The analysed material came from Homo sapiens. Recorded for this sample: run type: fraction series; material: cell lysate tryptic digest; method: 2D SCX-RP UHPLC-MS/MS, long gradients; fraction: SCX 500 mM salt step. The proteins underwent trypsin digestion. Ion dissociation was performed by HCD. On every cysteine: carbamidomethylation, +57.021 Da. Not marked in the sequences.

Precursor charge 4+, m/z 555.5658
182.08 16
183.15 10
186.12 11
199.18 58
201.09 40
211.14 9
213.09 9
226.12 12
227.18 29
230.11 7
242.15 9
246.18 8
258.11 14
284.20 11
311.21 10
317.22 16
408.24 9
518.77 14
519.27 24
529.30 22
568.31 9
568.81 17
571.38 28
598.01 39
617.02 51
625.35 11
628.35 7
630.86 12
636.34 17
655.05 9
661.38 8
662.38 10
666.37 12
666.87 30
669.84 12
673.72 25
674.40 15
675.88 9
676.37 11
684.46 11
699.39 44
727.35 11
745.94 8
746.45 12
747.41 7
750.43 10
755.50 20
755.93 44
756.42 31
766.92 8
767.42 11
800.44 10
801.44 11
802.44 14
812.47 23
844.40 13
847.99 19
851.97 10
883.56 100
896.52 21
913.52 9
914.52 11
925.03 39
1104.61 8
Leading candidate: AQ[Deamidated]GLGPALLHRPLFAFPDAVK
Confidence: 99%
Runners-up: n/a
Molecular formula: C105H163N27O26 | Theoretical neutral mass: 2218.2263 Da | Mass error: +3.5 ppm | Backbone bonds with an ion: 15 of 20 | Source protein: Mitogen-activated protein kinase kinase kinase 6 (MAP3K6, O95382) | Location: 1068-1088 | Precursor neutral mass: 2218.234 Da
Fragment matches: b2 = 201.09, int GPA = 226.12, a3 = 230.11, y2 = 246.18, b3 = 258.11, y3 = 317.22, y5 = 529.30, y16^3 = 598.01, y17^3 = 617.02, y11^2 = 630.86, y19^3 = 673.72, y6 = 676.37, y12^2 = 699.39, y7 = 747.41, y13^2 = 755.93, y14^2 = 812.47, y15^2 = 847.99, y16^2 = 896.52, y17^2 = 925.03, y10 = 1104.61